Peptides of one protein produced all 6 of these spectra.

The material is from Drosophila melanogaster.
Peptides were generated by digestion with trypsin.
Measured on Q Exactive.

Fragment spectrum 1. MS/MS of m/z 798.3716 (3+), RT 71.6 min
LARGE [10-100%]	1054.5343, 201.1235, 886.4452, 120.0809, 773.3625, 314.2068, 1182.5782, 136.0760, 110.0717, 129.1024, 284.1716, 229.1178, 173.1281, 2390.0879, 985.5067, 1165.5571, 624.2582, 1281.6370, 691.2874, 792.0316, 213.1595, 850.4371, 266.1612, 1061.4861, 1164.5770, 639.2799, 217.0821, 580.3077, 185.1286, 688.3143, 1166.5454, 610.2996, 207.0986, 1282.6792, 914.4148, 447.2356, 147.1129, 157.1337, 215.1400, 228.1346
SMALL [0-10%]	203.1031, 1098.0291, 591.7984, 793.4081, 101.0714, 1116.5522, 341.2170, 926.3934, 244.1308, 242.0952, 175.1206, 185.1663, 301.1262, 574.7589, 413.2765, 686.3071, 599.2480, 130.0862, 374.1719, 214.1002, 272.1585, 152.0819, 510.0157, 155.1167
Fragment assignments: 147.1129 (y1+) | 284.1716 (y2+) | 447.2356 (y3+) | 610.2996 (y4+) | 773.3625 (y5+) | 886.4452 (y6+) | 985.5067 (y7+) | 1116.5522 (y8+) | 229.1178 (b2+) | 688.3143 (b6+) | 914.4148 (b8+) | 1061.4861 (b9+) | 574.7589 (b10++) | 639.2799 (b11++) | 129.1024 (y1-H2O+) | 130.0862 (y1-NH3+) | 266.1612 (y2-H2O+) | 201.1235 (a2+) | 185.1663 (int. VL-CO) | 213.1595 (int. VL) | 217.0821 (int. TD) | 244.1308 (int. DK) | 374.1719 (int. PEF) | 110.0717 (immonium H) | 120.0809 (immonium F) | 136.0760 (immonium Y)
Proposed peptide: VETDKDPEFSEMVLYYYHK [confident]

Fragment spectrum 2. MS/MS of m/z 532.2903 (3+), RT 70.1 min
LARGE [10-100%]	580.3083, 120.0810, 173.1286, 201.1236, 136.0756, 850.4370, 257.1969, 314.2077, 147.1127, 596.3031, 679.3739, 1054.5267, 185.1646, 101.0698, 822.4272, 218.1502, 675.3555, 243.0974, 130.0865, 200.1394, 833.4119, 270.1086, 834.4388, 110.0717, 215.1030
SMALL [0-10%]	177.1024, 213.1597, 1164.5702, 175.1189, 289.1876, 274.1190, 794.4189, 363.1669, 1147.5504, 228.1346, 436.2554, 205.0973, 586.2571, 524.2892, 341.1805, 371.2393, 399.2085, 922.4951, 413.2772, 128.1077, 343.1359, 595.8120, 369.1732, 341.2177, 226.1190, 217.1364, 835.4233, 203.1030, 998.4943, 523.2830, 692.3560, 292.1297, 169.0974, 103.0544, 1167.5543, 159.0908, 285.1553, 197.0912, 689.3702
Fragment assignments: 147.1127 (y1+) | 218.1502 (y2+) | 289.1876 (y3+) | 436.2554 (y4+) | 523.2830 (y5+) | 580.3083 (y6+) | 679.3739 (y7+) | 850.4370 (y9+) | 1054.5267 (y11+) | 201.1236 (b2+) | 314.2077 (b3+) | 413.2772 (b4+) | 130.0865 (y1-NH3+) | 200.1394 (y2-H2O+) | 833.4119 (y9-NH3+) | 1164.5702 (y12-H2O+) | 689.3702 (y14-NH3++) | 173.1286 (a2+) | 177.1024 (int. GF-CO) | 185.1646 (int. VI-CO) | 205.0973 (int. GF) | 213.1597 (int. VI) | 228.1346 (int. VQ) | 274.1190 (int. GSF-H2O) | 285.1553 (int. VQG) | 292.1297 (int. GSF) | 341.2177 (int. IVQ) | 363.1669 (int. GSFA) | 101.0698 (immonium Q) | 120.0810 (immonium F)
Proposed peptide: TVIVQGFGNVGSFAAK [confident]

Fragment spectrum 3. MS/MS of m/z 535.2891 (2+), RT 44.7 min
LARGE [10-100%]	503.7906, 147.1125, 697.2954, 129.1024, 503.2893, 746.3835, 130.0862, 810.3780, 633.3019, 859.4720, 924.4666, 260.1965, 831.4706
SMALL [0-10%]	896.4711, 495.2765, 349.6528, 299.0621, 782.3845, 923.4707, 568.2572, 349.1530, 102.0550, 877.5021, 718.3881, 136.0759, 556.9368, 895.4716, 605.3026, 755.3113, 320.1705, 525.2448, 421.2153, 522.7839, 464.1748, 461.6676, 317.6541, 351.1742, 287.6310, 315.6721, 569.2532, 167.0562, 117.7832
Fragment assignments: 147.1125 (y1+) | 260.1965 (y2+) | 320.1705 (b2+) | 421.2153 (b3+) | 568.2572 (b4+) | 697.2954 (b5+) | 349.1530 (b5++) | 810.3780 (b6+) | 923.4707 (b7+) | 129.1024 (y1-H2O+) | 130.0862 (y1-NH3+) | 633.3019 (b5-CH4SO+) | 746.3835 (b6-CH4SO+) | 782.3845 (a6+) | 895.4716 (a7+) | 503.2893 (precursor-CH4SO++) | 102.0550 (immonium E) | 136.0759 (immonium Y)
Proposed peptide: RYTM(+15.99)ELLK [confident]

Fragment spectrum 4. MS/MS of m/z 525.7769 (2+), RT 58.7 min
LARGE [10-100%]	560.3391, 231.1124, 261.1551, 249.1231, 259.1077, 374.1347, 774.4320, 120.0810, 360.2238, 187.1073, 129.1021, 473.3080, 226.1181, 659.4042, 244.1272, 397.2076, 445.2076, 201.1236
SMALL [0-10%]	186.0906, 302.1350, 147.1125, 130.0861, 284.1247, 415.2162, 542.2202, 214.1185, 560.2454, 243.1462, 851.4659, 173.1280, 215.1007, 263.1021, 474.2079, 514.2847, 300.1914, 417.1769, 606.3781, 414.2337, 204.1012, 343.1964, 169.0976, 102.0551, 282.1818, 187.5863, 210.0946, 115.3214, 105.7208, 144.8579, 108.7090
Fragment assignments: 147.1125 (y1+) | 261.1551 (y2+) | 360.2238 (y3+) | 473.3080 (y4+) | 560.3391 (y5+) | 659.4042 (y6+) | 774.4320 (y7+) | 129.1021 (y1-H2O+) | 130.0861 (y1-NH3+) | 243.1462 (y2-H2O+) | 244.1272 (y2-NH3+) | 343.1964 (y3-NH3+) | 259.1077 (b2-H2O+) | 374.1347 (b3-H2O+) | 102.0551 (a1+) | 249.1231 (a2+) | 169.0976 (int. VS-H2O) | 173.1280 (int. SL-CO) | 187.1073 (int. VS) | 201.1236 (int. SL) | 214.1185 (int. VN) | 215.1007 (int. DV) | 263.1021 (int. FD) | 282.1818 (int. VSL-H2O) | 284.1247 (int. DVS-H2O) | 300.1914 (int. VSL) | 302.1350 (int. DVS) | 414.2337 (int. SLVN) | 415.2162 (int. DVSL) | 120.0810 (immonium F)
Proposed peptide: EFDVSLVNK [confident]

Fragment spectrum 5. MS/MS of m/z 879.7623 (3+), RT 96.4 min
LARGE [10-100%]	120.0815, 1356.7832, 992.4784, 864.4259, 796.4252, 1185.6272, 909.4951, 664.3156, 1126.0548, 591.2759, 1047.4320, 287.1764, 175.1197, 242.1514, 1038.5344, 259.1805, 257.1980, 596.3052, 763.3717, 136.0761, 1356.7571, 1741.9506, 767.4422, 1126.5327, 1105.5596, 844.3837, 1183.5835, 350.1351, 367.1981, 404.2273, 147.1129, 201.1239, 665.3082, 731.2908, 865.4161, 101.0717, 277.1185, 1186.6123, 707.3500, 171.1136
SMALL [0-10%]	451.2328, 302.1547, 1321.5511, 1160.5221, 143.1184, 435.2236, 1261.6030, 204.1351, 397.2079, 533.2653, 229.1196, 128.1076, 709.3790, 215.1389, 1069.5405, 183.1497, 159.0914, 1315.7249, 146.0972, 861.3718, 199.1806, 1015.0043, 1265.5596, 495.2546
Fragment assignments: 175.1197 (y1+) | 404.2273 (y4+) | 533.2653 (y5+) | 664.3156 (y6+) | 763.3717 (y7+) | 864.4259 (y8+) | 992.4784 (y9+) | 1105.5596 (y10+) | 242.1514 (b2+) | 861.3718 (b7+) | 1047.4320 (b9+) | 1160.5221 (b10+) | 101.0717 (immonium Q)
Proposed peptide: IQQC(+57.02)TTEADIVDSALQTVMESAAR [probable]

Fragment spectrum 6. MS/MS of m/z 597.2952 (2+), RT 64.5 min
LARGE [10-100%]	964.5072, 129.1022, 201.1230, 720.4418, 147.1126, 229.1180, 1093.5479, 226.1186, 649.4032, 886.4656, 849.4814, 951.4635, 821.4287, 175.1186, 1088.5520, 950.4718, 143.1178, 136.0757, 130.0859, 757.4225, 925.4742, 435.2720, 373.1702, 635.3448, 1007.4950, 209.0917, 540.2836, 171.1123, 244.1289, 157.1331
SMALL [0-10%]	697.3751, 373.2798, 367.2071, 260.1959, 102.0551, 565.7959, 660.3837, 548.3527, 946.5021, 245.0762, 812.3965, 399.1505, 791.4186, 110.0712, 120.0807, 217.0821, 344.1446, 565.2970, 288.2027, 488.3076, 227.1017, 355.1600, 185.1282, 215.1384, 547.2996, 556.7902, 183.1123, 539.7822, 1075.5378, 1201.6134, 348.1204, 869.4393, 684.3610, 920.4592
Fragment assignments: 147.1126 (y1+) | 260.1959 (y2+) | 373.2798 (y3+) | 488.3076 (y4+) | 635.3448 (y5+) | 821.4287 (y6+) | 950.4718 (y7+) | 539.7822 (y8++) | 244.1289 (b2+) | 373.1702 (b3+) | 129.1022 (y1-H2O+) | 130.0859 (y1-NH3+) | 757.4225 (y6-CH4SO+) | 886.4656 (y7-CH4SO+) | 226.1186 (b2-H2O+) | 227.1017 (b2-NH3+) | 355.1600 (b3-H2O+) | 565.2970 (precursor-CH4SO++) | 102.0551 (immonium E)
Proposed peptide: DKEWM(+15.99)DLLK [confident]
Looks chimeric with: VEDEATIFLR/2 at m/z 596.81, with 175.1186 (y1+) | 229.1180 (b2+) | 288.2027 (y2+) | 344.1446 (b3+) | 435.2720 (y3+) | 548.3527 (y4+) | 649.4032 (y5+) | 720.4418 (y6+) | 849.4814 (y7+) | 964.5072 (y8+) | 1093.5479 (y9+)

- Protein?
  Glutamate dehydrogenase (bb8, Q9VCN3).

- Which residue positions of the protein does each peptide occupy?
  VETDKDPEFSEMVLYYYHK (35-53), RYTMELLK (183-190), DKEWMDLLK (265-273), TVIVQGFGNVGSFAAK (282-297), EFDVSLVNK (311-319), IQQCTTEADIVDSALQTVMESAAR (473-496).

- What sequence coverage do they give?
  The sequence coverage is 85 of 535 residues, equal to 16%.